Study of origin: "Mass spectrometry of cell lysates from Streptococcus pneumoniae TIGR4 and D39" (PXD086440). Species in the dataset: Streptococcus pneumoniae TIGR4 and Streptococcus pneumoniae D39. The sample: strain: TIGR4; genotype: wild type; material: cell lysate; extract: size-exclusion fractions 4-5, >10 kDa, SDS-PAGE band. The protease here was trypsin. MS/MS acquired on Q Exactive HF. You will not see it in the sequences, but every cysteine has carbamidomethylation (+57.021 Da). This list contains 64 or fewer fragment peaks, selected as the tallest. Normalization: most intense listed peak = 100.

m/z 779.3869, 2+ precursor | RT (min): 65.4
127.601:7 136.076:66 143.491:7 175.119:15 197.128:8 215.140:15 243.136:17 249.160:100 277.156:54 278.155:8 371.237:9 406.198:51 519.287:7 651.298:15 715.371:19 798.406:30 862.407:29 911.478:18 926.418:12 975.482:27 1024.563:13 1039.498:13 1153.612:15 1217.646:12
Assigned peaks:
* 136.08 = Imm-Y
* 175.12 = y1
* 215.14 = internal-IE-CO
* 243.14 = internal-IE
* 249.16 = a2
* 277.16 = b2
* 406.20 = b3
* 519.29 = b4
* 926.42 = y7
* 1039.50 = y8
Rank 1: YIEIIM[Oxidation]QTDM[Oxidation]IR (fairly confident)
Modified residues: oxidation on M6 and oxidation on M10
Chemical formula: C67H112N16O22S2
Monoisotopic mass: 1556.7579 Da
Matched intensity: 62%
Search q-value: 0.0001
Protein match: Phosphoenolpyruvate carboxylase (ppc, Q04KL8)
Precursor neutral mass: 1556.759 Da